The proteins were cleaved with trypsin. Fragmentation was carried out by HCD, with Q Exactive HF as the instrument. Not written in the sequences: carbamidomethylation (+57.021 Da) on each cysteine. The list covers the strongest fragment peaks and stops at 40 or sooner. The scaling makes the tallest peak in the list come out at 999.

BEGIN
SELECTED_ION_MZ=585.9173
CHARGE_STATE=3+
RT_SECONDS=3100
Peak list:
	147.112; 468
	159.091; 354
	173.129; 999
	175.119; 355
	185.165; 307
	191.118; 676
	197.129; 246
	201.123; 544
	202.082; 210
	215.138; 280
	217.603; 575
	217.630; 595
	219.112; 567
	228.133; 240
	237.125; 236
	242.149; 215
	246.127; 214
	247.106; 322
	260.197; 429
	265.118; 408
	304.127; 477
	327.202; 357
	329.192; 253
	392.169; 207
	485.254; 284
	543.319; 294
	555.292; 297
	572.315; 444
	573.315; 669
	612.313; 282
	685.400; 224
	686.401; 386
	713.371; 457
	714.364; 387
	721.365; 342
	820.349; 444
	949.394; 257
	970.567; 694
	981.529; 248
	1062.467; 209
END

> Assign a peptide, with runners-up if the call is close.
1) FAEWCLEYGAHGCR	firm, 99%

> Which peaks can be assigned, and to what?
W immonium: 159.091
y1: 175.119
a2: 191.118
b2: 219.112
y4(2+): 265.118
y3: 392.169
y7: 820.349
y8: 949.394
y9: 1062.467

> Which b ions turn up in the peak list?
b2.

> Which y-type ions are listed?
y1, y3, y4, y7, y8 and y9.

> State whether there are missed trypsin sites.
Missed sites: 0.

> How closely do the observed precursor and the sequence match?
From the calculated m/z, 585.9171, an error of +0.4 ppm follows.